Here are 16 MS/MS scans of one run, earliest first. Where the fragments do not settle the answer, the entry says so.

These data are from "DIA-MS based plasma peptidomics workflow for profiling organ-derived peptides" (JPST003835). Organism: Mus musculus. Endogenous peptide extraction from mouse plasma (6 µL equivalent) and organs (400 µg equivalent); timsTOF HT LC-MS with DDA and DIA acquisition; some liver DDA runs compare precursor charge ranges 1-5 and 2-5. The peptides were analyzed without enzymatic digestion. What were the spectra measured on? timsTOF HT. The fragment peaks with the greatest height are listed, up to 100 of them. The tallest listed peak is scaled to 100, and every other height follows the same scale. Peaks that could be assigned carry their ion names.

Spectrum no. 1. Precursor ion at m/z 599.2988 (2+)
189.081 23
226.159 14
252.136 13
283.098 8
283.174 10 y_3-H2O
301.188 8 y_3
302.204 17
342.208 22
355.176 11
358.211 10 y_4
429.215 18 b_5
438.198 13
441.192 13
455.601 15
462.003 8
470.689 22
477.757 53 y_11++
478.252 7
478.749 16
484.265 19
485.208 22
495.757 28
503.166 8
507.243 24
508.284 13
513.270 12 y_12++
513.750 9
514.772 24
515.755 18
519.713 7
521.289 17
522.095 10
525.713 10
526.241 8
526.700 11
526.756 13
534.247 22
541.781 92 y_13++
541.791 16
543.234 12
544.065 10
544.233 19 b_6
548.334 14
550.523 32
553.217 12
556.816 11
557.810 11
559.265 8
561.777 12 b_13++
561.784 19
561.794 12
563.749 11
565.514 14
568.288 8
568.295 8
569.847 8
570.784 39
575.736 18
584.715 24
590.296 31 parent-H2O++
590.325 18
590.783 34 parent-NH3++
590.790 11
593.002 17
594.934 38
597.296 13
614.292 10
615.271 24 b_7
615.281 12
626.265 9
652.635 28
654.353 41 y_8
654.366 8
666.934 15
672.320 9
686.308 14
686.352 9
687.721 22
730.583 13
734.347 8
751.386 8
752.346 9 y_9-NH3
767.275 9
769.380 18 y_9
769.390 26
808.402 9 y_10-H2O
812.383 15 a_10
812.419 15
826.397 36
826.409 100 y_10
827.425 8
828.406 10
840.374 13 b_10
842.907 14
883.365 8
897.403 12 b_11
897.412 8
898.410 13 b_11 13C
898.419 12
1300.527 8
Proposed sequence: DGAKGDAGPAGPKG [0.99]
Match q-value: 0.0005
Protein match: Collagen alpha-1(I) chain (Col1a1, P11087)
Organism: Mus musculus

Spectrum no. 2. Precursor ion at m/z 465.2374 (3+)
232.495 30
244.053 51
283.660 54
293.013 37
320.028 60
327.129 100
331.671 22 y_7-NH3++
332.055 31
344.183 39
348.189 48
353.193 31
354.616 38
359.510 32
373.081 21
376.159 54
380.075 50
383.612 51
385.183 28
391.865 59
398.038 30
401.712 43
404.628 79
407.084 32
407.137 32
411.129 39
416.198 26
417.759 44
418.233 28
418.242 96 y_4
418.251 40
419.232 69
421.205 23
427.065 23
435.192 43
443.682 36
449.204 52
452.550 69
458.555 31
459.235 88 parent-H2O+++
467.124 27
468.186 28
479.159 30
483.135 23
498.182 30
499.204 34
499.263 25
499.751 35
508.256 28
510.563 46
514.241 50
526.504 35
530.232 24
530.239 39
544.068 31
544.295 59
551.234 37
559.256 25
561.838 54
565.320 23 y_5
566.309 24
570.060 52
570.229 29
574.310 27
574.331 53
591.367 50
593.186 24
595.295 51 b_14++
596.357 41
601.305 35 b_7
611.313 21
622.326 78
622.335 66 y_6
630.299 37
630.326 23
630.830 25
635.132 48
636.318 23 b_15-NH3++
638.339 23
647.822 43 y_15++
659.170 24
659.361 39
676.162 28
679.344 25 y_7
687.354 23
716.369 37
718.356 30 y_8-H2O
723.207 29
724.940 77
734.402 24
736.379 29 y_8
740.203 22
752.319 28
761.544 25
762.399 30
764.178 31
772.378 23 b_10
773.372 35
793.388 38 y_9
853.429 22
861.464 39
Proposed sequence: VSRSGGGGGGGFGRVS [0.99]
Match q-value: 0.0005
Protein match: Keratin, type II cytoskeletal 5 (KRT5, P13647)
Organism: Homo sapiens

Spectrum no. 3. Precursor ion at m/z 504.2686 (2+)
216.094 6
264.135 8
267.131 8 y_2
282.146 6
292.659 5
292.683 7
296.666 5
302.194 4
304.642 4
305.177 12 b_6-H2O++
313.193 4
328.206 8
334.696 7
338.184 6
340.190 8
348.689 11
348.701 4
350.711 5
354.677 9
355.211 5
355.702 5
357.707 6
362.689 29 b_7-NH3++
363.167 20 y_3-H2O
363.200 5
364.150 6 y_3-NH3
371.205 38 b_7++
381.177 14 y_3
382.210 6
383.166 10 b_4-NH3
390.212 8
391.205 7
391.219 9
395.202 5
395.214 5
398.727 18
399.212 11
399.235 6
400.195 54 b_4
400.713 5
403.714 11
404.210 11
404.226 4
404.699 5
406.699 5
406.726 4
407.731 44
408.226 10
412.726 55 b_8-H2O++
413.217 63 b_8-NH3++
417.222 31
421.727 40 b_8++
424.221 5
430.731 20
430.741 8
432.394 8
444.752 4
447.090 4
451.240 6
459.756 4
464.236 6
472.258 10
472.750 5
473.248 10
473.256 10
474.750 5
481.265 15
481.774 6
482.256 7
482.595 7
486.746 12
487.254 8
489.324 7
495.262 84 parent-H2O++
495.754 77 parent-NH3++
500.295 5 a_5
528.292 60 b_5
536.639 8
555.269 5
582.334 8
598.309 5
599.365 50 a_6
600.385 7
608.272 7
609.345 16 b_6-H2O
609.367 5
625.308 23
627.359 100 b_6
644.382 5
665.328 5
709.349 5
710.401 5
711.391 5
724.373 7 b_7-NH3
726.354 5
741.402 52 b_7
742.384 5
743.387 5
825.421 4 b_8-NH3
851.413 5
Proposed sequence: RGADKVNTF [0.99]
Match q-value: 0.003
Protein match: ATPase GET3 (Get3, O54984)
Organism: Mus musculus

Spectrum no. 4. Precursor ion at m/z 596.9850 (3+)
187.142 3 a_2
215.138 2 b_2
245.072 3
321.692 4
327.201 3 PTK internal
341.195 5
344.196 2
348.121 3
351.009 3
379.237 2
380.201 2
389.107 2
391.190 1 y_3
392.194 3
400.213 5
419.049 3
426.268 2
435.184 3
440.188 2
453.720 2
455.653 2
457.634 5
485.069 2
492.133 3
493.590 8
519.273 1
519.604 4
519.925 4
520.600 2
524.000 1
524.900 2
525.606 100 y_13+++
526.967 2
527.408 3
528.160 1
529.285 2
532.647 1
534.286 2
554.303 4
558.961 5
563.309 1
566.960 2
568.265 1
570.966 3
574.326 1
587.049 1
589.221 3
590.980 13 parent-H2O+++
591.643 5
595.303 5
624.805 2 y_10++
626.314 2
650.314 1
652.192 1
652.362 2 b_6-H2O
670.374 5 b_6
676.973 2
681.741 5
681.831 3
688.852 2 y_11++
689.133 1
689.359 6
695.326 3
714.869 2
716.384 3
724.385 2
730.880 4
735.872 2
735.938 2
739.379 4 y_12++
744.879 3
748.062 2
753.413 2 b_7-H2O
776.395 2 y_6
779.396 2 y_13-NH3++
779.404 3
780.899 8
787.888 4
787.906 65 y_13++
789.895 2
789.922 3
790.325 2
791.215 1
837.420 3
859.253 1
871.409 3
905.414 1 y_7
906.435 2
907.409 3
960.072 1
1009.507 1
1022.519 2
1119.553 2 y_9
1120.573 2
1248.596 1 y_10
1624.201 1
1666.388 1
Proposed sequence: TLPTKETIEQEKRSE [0.99]
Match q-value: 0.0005
Protein match: Thymosin beta-10 (Tmsb10, Q6ZWY8)
Organism: Mus musculus

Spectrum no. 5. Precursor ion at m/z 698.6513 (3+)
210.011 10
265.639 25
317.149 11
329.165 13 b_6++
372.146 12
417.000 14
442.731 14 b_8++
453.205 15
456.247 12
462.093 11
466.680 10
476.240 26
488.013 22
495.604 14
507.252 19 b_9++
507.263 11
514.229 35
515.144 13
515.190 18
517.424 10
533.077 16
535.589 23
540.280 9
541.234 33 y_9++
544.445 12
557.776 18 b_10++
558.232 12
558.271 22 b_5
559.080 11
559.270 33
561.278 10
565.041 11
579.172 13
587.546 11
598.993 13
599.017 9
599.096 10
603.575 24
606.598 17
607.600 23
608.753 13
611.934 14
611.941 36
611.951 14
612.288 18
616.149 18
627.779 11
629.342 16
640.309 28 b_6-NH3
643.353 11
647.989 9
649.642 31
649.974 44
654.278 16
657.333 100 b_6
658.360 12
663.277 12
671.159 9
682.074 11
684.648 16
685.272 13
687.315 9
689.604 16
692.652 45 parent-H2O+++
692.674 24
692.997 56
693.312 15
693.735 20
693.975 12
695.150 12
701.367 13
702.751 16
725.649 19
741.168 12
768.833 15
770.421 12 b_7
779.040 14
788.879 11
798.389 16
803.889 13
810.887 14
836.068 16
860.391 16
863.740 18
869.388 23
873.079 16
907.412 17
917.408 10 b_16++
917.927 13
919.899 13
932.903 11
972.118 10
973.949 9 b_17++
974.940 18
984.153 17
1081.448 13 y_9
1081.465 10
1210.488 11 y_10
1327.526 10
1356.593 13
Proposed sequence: TRDGQVINETSQHHDDLE [0.90]
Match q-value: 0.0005
Protein match: Vimentin (Vim, P20152)
Organism: Mus musculus

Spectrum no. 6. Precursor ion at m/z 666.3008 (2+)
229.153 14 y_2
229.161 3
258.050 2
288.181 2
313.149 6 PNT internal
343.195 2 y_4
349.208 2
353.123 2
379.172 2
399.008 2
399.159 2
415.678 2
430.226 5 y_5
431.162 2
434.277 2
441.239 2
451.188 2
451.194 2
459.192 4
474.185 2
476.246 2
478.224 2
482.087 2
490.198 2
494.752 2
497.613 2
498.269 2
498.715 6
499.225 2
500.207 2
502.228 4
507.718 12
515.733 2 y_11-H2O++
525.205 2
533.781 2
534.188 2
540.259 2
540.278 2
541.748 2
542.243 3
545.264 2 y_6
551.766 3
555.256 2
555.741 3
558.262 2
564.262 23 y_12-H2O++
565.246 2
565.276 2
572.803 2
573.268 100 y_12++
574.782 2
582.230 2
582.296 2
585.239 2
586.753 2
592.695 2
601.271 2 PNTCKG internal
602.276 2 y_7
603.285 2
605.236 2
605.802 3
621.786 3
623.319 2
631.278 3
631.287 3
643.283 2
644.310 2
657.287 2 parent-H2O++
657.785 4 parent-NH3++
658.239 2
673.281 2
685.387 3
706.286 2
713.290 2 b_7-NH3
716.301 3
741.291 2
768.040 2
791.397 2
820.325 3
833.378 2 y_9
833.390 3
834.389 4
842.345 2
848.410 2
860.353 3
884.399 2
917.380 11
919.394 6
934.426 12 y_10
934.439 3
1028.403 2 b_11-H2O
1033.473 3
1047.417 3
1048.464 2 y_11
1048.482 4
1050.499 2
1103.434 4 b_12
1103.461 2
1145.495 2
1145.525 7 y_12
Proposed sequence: ADPNTCKGDSGGPL [0.99]
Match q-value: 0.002

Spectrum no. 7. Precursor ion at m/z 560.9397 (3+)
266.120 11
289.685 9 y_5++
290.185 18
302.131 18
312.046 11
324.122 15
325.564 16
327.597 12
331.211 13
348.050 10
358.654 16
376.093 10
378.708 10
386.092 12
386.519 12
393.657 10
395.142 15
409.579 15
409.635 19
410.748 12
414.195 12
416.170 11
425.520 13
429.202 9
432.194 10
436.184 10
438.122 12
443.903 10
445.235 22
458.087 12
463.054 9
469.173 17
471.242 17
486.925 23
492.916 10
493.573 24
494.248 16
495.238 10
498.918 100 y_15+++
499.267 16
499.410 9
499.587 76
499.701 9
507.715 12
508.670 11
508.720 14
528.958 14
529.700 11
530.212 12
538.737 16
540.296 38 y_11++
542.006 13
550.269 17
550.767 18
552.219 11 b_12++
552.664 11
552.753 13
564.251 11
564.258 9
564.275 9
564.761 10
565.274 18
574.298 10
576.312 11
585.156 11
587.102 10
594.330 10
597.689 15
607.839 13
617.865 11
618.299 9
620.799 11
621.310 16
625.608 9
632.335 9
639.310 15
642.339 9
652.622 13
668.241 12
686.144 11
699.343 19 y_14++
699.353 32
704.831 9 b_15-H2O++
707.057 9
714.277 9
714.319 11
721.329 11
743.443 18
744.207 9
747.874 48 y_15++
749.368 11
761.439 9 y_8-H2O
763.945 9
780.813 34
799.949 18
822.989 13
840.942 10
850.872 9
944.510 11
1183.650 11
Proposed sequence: ADPNTCKGDSGGPLIVH [0.50]

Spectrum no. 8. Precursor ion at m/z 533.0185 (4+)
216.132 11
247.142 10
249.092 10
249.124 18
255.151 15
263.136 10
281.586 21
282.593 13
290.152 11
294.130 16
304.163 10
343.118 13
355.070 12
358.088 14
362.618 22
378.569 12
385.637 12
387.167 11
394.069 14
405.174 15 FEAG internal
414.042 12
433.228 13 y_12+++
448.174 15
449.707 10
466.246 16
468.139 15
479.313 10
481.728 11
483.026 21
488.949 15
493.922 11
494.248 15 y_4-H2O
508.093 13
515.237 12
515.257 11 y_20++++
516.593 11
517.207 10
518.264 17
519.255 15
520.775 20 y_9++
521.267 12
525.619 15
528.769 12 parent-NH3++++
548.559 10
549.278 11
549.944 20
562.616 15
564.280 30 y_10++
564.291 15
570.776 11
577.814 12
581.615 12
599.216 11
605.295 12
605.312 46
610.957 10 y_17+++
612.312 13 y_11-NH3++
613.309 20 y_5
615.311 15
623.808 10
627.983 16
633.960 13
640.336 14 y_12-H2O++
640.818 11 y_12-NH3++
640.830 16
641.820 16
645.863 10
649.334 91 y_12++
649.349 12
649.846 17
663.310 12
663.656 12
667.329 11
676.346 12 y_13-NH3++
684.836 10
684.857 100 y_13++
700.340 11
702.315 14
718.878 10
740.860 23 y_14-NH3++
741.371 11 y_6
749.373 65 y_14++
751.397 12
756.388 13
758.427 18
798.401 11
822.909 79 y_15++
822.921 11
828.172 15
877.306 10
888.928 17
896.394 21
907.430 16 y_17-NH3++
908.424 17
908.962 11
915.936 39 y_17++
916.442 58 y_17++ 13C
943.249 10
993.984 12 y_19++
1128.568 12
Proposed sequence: AAGVGEFEAGISKNGQTREHA [0.99]
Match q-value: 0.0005

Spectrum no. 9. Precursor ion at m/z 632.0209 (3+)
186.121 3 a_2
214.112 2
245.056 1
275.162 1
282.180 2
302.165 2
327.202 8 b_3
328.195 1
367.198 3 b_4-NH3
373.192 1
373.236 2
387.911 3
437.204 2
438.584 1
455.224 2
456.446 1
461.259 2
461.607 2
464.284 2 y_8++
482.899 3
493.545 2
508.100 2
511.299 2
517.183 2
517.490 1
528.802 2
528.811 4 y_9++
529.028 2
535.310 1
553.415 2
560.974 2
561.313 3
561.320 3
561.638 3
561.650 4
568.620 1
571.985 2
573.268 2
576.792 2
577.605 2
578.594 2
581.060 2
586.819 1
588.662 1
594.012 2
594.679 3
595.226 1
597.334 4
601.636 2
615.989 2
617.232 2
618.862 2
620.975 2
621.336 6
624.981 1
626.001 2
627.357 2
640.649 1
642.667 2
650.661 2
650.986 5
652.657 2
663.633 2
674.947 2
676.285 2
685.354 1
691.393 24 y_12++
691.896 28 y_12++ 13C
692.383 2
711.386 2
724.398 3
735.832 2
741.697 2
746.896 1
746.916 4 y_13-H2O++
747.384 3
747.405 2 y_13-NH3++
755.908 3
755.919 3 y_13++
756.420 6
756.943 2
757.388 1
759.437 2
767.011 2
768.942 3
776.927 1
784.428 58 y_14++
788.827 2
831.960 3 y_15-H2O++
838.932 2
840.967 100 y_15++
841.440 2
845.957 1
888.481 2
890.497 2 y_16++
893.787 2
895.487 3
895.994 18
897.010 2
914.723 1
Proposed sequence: NVIGEPIDERGPIKTKQ [0.90]
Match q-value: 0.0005
Protein match: ATP synthase F(1) complex catalytic subunit beta, mitochondrial (Atp5f1b, P56480)
Organism: Mus musculus

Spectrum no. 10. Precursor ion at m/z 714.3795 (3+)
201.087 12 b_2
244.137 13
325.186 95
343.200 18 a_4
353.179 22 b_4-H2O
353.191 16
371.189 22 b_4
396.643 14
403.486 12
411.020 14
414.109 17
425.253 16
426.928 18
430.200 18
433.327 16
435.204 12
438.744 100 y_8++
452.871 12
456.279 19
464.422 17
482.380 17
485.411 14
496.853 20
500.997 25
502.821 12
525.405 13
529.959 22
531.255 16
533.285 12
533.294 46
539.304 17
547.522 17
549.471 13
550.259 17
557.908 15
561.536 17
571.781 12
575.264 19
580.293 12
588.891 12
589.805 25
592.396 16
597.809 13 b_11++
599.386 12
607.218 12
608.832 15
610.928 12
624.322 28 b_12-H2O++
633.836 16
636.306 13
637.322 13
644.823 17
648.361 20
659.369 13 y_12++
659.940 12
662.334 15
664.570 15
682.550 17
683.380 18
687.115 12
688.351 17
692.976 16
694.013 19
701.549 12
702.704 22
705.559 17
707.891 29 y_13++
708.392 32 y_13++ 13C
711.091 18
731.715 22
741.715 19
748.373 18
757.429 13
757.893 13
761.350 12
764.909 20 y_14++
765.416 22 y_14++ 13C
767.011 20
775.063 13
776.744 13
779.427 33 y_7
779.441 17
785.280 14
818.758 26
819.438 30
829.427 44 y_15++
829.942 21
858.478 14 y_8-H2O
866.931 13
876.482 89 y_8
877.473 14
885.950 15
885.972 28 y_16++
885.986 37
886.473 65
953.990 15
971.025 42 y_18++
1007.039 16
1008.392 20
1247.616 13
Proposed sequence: EAGILENPKNQAPPGLYTKT [0.90]
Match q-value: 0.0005
Protein match: Argininosuccinate synthase (Ass1, P16460)
Organism: Mus musculus

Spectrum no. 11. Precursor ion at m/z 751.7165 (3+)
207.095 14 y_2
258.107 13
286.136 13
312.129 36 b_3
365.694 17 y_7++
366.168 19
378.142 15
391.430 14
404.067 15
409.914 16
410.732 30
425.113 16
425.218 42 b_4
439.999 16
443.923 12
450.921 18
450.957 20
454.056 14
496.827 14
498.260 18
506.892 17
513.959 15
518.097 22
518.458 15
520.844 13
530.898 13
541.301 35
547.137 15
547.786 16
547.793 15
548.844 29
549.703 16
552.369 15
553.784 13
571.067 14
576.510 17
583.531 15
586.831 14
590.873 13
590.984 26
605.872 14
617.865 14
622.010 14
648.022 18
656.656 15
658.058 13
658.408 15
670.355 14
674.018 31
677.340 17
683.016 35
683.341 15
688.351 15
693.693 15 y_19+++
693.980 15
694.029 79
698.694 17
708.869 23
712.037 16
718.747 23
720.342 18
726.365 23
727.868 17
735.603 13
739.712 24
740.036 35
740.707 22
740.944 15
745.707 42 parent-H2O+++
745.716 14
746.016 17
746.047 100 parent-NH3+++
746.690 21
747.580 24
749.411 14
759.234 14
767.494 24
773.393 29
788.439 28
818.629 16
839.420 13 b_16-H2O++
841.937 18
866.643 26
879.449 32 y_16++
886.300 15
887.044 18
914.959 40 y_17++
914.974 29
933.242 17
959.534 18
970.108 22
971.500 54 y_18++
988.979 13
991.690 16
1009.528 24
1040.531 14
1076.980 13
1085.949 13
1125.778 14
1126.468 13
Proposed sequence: SSHIANVERVPFDAATLHTST [0.90]
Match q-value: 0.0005

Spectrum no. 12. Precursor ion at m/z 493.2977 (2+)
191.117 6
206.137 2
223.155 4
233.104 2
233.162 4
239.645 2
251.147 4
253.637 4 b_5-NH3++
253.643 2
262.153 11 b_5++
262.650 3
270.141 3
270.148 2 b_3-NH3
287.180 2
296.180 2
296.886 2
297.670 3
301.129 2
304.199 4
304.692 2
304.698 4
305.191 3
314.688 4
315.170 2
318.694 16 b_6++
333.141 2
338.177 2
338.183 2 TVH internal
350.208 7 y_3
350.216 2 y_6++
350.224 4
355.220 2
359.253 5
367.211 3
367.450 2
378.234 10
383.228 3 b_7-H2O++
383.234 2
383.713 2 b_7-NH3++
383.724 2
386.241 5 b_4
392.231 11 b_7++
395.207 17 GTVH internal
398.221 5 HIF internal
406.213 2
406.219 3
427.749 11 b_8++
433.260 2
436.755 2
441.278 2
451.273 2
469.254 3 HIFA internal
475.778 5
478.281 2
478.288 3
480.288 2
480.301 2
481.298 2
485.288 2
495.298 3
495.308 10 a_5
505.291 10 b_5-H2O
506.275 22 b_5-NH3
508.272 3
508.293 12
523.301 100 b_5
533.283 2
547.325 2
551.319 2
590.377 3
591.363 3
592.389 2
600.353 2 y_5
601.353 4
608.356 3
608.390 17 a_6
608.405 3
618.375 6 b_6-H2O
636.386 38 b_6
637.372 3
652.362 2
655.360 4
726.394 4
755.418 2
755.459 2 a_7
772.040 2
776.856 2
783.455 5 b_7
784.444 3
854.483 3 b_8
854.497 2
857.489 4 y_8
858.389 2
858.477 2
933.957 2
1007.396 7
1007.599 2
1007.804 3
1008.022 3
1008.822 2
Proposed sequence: KGTVHIFAL [0.95]
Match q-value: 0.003

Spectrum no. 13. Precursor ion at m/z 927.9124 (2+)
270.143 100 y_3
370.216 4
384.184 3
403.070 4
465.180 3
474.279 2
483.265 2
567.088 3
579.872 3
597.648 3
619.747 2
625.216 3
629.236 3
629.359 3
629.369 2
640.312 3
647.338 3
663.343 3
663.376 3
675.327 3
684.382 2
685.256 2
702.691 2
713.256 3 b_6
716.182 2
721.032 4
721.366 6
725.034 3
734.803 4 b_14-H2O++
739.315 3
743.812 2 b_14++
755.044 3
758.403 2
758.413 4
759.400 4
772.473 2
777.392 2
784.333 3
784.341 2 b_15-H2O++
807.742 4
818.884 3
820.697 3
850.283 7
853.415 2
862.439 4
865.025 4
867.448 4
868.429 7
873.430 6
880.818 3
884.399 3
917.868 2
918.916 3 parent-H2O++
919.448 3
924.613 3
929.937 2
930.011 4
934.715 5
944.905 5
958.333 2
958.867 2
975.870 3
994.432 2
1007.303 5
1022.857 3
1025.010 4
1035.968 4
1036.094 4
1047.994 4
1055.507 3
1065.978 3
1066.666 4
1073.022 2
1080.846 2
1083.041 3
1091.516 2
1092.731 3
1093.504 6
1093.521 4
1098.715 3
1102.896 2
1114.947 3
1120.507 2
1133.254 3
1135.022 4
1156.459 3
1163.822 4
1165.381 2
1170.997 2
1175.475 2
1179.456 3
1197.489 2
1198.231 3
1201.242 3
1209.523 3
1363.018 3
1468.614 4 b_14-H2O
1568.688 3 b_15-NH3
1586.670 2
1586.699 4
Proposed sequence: [Gln->pyro-Glu]-QMSYGYDEKSAGVSVPGP [0.60]

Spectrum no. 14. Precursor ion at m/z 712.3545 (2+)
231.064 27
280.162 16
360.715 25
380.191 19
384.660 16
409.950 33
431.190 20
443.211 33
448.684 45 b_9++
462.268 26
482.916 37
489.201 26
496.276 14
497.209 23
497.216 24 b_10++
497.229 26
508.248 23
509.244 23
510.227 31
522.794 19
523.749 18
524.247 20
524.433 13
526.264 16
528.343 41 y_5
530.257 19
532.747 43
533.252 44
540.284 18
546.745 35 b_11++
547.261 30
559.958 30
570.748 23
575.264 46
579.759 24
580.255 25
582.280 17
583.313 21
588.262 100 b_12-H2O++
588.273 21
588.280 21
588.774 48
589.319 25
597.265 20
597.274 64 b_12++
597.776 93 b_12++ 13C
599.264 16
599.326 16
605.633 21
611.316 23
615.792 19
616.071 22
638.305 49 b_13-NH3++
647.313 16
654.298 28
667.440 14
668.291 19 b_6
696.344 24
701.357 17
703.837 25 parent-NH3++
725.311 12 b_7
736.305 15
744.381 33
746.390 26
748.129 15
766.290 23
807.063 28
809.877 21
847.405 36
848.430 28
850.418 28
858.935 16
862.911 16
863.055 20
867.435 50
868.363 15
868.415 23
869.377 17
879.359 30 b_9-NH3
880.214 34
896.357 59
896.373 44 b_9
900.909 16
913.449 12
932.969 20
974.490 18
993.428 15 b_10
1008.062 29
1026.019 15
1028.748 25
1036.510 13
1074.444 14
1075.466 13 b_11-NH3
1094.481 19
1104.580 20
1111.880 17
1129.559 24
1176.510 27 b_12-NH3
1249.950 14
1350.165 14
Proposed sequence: DGLHNMGGNPVTVI [0.90]
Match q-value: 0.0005

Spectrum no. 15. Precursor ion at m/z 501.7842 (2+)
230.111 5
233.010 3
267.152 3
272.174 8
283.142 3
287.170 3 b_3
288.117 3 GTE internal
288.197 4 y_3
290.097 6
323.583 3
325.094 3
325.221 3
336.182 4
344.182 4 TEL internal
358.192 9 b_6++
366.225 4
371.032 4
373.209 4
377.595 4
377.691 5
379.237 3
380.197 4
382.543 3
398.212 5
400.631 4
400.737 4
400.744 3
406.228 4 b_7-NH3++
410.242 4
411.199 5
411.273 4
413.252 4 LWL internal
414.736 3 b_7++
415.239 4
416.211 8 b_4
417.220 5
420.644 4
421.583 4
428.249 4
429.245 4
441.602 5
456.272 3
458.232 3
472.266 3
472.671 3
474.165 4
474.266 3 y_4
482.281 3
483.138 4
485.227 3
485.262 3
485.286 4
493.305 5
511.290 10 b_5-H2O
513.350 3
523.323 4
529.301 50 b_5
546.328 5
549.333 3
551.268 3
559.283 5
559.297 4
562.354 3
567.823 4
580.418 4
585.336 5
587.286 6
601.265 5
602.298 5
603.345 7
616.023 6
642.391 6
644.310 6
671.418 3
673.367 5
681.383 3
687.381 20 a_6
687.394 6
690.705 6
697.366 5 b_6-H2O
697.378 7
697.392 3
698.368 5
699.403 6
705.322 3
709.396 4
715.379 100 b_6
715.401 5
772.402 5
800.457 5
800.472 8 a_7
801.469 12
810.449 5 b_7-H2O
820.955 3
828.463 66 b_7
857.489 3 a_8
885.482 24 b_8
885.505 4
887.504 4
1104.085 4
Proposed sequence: KGTELWLGV [0.95]
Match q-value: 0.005
Protein match: Radixin (Rdx, P26043)
Organism: Mus musculus

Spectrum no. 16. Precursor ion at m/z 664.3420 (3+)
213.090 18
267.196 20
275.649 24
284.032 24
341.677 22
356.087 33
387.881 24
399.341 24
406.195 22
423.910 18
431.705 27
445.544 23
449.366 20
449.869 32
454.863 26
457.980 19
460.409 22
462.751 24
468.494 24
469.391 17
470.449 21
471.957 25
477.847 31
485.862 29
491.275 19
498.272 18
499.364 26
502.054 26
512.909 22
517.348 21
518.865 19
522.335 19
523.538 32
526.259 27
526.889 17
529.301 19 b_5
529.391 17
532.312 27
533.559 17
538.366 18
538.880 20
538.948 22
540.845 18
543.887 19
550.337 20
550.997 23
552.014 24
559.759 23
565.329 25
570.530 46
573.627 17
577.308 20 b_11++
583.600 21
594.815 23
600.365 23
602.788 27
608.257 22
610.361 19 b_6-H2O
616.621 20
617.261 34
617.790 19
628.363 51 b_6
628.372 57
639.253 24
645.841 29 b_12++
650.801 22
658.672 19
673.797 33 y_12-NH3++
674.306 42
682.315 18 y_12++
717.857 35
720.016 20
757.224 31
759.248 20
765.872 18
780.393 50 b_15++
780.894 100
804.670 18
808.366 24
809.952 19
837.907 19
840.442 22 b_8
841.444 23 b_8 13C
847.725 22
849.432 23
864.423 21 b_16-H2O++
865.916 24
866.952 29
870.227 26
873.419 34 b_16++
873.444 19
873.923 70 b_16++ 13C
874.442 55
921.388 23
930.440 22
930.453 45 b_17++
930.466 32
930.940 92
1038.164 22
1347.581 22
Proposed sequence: KVDVSVPDVDVHGPDWNL [0.90]
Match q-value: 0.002
Protein match: AHNAK nucleoprotein (Ahnak, E9Q616)
Organism: Mus musculus